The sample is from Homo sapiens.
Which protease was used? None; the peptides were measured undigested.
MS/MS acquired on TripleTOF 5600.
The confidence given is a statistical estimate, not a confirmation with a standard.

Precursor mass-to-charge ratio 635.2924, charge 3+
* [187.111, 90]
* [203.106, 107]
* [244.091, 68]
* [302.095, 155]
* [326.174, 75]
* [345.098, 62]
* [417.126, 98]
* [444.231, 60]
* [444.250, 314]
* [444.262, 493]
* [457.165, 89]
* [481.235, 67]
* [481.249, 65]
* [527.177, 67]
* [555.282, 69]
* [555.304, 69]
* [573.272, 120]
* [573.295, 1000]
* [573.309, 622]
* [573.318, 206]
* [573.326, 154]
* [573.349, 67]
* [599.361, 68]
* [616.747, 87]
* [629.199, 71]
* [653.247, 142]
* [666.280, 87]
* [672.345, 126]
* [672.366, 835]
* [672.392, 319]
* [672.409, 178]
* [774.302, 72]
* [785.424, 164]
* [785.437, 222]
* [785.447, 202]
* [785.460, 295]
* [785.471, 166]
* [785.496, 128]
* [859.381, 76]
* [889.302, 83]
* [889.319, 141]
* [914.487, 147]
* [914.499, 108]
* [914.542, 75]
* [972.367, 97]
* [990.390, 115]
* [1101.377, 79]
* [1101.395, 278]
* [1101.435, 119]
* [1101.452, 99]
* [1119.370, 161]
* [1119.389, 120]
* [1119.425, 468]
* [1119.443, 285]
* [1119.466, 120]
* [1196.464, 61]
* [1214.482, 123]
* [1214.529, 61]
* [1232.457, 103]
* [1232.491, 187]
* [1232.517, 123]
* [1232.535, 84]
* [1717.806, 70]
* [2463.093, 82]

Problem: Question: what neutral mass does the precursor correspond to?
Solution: That works out to 1902.855 Da: (m/z − 1.00728) × 3.

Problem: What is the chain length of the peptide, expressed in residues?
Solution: It has 17 residues.

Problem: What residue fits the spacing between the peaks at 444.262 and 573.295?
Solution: The residue mass of glutamate (E) is 129.043, which matches the gap of 129.033.

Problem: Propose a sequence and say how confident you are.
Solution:
1) DGEDQTQDTELVETRPA (confidence 99%)

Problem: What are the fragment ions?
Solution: 187.11 -> y2, 244.09 -> int. DQ, 302.10 -> b3, 326.17 -> y3-NH3, 417.13 -> b4, 444.26 -> y4, 527.18 -> b5-H2O, 555.28 -> y5-H2O, 573.30 -> y5, 629.20 -> b6-NH3, 672.37 -> y6, 774.30 -> b7, 785.45 -> y7, 859.38 -> b15 2+, 889.32 -> b8, 914.50 -> y8, 972.37 -> b9-H2O, 990.39 -> b9, 1101.40 -> b10-H2O, 1119.43 -> b10, 1214.48 -> b11-H2O, 1232.49 -> b11, 1717.81 -> b15

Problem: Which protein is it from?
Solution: HLA class I histocompatibility antigen, A alpha chain (HLA-A, P04439), residues 244 to 260; it is shared, with other genes numbering 3.